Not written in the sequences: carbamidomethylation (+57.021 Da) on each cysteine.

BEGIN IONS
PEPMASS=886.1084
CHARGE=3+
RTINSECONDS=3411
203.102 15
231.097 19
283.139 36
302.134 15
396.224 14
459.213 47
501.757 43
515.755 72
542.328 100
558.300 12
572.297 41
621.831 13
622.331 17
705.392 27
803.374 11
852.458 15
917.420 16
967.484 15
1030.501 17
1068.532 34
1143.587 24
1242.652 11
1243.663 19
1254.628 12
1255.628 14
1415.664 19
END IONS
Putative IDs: {"TEALNHHNLLVCSVTDFYPGQIK": "very strong, 99%"}
PTMs: only the fixed ones
Calculated monoisotopic mass: 2655.3115 Da
Bonds covered: 13 of 22
Observed mass: 2655.303 Da
Order taken from the database: T1-E2, L4-H7, S13-V14, P19-K23
Peak annotations:
- 542.328: y_5
- 705.392: y_6
- 852.458: y_7
- 967.484: y_8
- 1068.532: y_9
- 1254.628: y_11
- 231.097: b_2
- 302.134: b_3
- 803.374: b_7
- 917.420: b_8
- 459.213: b_8^2+
- 1030.501: b_9
- 515.755: b_9^2+
- 1143.587: b_10
- 572.297: b_10^2+
- 1242.652: b_11
- 621.831: b_11^2+
- 203.102: a_2
- 283.139: internal PGQ
- 396.224: internal PGQI
- 622.331: b_11^2+ isotope
- 1255.628: y_11 isotope

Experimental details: Species sampled: Bos taurus. Recorded for this sample: strain: TBL20 (BL20 infected with Theileria annulata Hissar); material: extracellular vesicles from culture supernatant; treatment: Theileria annulata infection; time: 12 hours conditioning; medium: RPMI with 20% EV-depleted fetal calf serum; extract: ultracentrifugation EV pellet, tryptic digest. Protein digestion was performed with trypsin. The experiment used Q Exactive as its mass spectrometer.